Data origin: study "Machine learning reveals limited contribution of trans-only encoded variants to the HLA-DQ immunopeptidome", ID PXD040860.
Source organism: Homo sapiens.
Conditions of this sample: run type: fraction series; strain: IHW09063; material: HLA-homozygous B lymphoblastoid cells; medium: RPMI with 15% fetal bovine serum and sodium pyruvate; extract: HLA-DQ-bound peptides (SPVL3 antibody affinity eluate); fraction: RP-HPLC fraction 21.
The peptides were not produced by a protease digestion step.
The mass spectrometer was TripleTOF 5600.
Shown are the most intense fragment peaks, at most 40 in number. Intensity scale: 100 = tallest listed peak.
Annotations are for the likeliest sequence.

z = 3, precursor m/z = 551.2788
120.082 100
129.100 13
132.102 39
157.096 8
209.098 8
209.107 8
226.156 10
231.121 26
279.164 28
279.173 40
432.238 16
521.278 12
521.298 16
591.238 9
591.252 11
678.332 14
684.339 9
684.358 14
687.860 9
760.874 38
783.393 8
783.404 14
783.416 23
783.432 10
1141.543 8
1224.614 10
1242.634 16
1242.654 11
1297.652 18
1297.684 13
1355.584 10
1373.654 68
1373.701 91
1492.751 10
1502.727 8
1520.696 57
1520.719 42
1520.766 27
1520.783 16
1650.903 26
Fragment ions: 120.082 is immonium F | 132.102 is y1 | 157.096 is b3++ | 209.107 is internal-HA | 226.156 is internal-PK | 279.173 is y2 | 432.238 is b4-H2O | 521.278 is b5 | 678.332 is b12-H2O++ | 684.339 is b6 | 760.874 is b13++ | 783.416 is b7 | 1141.543 is b10 | 1224.614 is b11-H2O | 1242.634 is b11 | 1373.654 is b12 | 1502.727 is b13-H2O | 1520.719 is b13
Assignment: SPKHAYVKDDTMFL - 0.99
Elemental formula: C75H114N18O22S; Error: +4.2 ppm; Explained intensity: 51%; Bonds covered: 8 of 13; Protein: TNF receptor-associated factor 1 (TRAF1, Q13077); Residues: 395-408; Species: Homo sapiens; Precursor neutral mass: 1650.815 Da